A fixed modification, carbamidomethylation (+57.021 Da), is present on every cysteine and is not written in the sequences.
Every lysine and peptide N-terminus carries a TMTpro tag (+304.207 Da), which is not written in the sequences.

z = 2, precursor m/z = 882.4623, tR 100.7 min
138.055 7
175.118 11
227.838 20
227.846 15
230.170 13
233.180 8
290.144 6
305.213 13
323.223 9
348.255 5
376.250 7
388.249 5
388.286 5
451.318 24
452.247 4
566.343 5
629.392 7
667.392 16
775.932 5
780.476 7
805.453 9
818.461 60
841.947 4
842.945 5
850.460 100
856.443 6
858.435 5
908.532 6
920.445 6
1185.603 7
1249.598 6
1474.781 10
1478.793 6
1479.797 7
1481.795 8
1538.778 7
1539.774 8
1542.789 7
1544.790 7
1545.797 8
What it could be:
  M(+15.99)M(+15.99)QEQITDK, probability 90%
Modified residues: oxidation on M1 and oxidation on M2
Theoretical neutral mass: 1762.9091 Da
Precursor mass error: +0.6 ppm
Bond coverage: 6 of 8
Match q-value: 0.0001
Protein's organism: Homo sapiens
Ions assigned:
305.21 → intact tag
451.32 → y1+
452.25 → b1+
566.34 → y2+
667.39 → y3+
780.48 → y4+
850.46 → precursor-CH4SO++
908.53 → y5+
920.45 → b5-CH4SO+
1249.60 → b8-CH4SO+

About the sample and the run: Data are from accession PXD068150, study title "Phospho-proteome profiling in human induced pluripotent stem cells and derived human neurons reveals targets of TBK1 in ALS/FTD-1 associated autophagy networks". Material from Homo sapiens was analysed. The sample: method: TMTpro 18-plex, Orbitrap HCD MS2. The proteins underwent trypsin digestion. The spectra were recorded with HCD fragmentation.